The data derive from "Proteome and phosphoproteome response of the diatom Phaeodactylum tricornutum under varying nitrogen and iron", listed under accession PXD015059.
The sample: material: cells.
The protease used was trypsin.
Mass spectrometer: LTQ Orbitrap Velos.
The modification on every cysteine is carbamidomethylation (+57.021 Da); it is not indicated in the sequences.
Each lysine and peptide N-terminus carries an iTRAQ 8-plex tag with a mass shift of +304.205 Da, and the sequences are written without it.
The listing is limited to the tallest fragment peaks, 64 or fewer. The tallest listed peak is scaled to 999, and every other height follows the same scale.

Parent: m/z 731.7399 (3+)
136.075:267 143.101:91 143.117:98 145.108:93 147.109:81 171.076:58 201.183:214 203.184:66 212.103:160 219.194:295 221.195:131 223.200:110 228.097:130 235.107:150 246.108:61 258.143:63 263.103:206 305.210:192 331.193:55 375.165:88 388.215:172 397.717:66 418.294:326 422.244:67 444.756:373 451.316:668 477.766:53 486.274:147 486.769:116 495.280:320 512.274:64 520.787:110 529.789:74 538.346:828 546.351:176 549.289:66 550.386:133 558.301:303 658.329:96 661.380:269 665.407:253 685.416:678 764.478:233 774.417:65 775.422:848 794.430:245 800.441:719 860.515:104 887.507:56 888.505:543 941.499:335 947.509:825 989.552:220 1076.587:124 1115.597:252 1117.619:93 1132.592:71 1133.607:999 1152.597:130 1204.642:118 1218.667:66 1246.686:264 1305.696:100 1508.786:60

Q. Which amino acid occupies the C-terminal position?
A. K = lysine.

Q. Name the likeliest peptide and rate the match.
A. LQDNITSGIFDFSK - 99%

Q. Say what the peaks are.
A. 228.097 [internal TSG-H2O], 235.107 [internal FS], 246.108 [internal TSG], 258.143 [internal SGI], 263.103 [internal FD], 305.210 [whole tag], 418.294 [b1], 451.316 [y1], 538.346 [y2], 546.351 [b2], 661.380 [b3], 685.416 [y3], 775.422 [b4], 800.441 [y4], 860.515 [a5], 888.505 [b5], 947.509 [y5], 989.552 [b6], 1076.587 [b7], 1115.597 [b8-H2O], 1117.619 [y7], 1133.607 [b8], 1204.642 [y8], 1246.686 [b9], 1305.696 [y9], 1508.786 [b11]

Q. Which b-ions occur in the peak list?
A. b1, b2, b3, b4, b5, b6, b7, b8, b9 and b11.

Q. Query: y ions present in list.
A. y1, y2, y3, y4, y5, y7, y8 and y9.